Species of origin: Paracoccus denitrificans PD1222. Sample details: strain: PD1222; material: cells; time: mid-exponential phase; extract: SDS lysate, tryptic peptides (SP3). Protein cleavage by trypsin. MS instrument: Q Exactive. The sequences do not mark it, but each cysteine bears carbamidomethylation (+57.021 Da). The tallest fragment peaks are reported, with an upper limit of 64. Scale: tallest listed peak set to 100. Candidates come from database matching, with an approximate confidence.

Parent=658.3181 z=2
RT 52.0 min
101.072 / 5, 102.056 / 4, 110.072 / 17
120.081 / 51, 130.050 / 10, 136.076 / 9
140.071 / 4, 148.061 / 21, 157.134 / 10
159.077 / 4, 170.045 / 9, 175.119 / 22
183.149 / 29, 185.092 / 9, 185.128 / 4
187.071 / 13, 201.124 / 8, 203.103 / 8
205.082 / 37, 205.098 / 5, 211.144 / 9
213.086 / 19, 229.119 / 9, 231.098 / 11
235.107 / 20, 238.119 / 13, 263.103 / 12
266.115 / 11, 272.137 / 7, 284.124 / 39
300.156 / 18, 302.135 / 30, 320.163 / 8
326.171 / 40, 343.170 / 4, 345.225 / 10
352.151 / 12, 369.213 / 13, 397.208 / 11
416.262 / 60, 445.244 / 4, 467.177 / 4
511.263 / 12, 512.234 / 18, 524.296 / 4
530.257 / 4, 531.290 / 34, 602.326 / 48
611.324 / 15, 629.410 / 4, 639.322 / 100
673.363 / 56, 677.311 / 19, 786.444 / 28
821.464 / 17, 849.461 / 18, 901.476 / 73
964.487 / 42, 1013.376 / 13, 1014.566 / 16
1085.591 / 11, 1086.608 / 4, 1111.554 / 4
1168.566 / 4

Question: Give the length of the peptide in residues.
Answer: 12 amino acid residues.

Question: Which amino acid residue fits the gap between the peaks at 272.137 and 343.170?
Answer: The two peaks differ by 71.033; this matches alanine (A), residue mass 71.037.

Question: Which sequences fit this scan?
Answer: DRAPAQPIDFGE (prob. 99%)

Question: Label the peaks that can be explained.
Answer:
b6: 639.322
F immonium: 120.081
b9: 964.487
int PID: 326.171
y2: 205.082
y1: 148.061
y6: 677.311
b8: 849.461
a8: 821.464
a6: 611.324
y2-H2O: 187.071
b5: 511.263
y3: 352.151
y1-H2O: 130.050
b6^2: 320.163
b2: 272.137
Q immonium: 101.072
E immonium: 102.056
y4: 467.177
b3: 343.170
b11: 1168.566
b10: 1111.554

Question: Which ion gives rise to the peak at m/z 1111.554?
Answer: Peak m/z 1111.554 -> b10: the first 10 residues (DRAPAQPIDF), charge 1+.

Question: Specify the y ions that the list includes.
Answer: y1, y2, y3, y4 and y6.

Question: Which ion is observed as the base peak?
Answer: The peak at m/z 639.322 is b6: the first 6 residues (DRAPAQ), charge 1+.